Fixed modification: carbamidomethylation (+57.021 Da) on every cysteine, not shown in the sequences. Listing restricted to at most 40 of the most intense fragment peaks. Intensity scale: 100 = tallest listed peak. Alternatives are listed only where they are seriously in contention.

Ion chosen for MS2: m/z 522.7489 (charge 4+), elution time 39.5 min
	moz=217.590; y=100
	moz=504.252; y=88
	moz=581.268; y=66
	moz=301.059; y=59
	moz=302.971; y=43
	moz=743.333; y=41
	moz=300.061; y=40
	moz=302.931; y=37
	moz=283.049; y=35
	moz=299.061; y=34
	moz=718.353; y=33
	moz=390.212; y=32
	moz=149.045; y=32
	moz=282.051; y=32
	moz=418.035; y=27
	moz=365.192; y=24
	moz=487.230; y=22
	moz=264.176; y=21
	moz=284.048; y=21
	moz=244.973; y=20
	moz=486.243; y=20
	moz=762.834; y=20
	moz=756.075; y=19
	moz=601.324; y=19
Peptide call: NIHTDPKESNFSDVNTNR (fairly high)
Mods: none; Elemental formula: C86H134N28O33; Error: -0.2 ppm; Intensity explained: 37%; Bonds covered: 6 of 17; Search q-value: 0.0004; Source protein: G-protein coupled receptor-associated protein LMBRD2 (LMBRD2, Q68DH5); Protein positions: 615-632; Neutral mass: 2086.966 Da; Order taken from the database: N1-H3, T4-D5, P6-S12, T16-R18
Marked peaks: {"y4": 504.252, "b5": 581.268, "b13^2": 743.333, "y6": 718.353, "y3": 390.212, "b3": 365.192, "y4-NH3": 487.230, "y4-H2O": 486.243}

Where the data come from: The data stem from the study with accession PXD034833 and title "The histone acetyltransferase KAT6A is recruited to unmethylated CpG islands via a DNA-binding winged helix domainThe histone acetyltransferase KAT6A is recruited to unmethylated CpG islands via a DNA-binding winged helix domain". The biological source of the sample is Homo sapiens. Sample conditions: strain: HEK293; material: cells; extract: FLAG immunoprecipitation. The enzyme used for digestion was trypsin. Peptides were fragmented with HCD and the spectra were recorded on Q Exactive HF.